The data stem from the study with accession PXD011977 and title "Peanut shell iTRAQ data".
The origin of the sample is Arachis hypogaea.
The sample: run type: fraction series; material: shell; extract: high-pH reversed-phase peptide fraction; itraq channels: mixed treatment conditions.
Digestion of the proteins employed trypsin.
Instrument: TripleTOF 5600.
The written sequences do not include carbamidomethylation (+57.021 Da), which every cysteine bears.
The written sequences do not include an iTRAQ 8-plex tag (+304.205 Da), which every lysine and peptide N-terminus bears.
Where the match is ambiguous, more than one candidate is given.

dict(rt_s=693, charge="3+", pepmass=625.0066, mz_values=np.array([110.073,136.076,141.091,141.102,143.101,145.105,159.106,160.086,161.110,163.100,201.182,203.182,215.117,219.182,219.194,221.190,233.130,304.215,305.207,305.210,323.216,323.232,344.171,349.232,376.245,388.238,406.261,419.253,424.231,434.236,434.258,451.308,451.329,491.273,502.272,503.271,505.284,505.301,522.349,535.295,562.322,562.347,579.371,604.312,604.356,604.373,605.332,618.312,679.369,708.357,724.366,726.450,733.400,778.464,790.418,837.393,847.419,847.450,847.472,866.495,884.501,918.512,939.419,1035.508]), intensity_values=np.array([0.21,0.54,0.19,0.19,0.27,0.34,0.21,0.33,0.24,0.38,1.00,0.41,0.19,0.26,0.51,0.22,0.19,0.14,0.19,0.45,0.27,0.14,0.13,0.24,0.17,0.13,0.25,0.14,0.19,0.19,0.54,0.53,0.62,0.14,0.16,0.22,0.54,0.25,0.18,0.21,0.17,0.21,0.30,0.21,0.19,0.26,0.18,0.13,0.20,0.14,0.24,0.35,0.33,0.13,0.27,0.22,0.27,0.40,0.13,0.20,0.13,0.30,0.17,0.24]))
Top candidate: EAVEGGAAGTFQK (confidence 90%)
PTMs: only the fixed ones; Elemental formula: C68[13C]14H133N21[15N]2O26; Calculated mass: 1872.0203 Da; Matched intensity: 29%; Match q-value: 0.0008; Precursor neutral mass: 1871.998 Da; Residues the ladder does not order: G9-T10
Annotated peaks:
305.210 whole tag
406.261 a1
434.236 y5-17^2+
434.258 b1
451.308 y1
505.284 b2
562.347 y2-17
579.371 y2
604.356 b3
726.450 y3
733.400 b4
790.418 b5
847.450 b6
866.495 y5-18
884.501 y5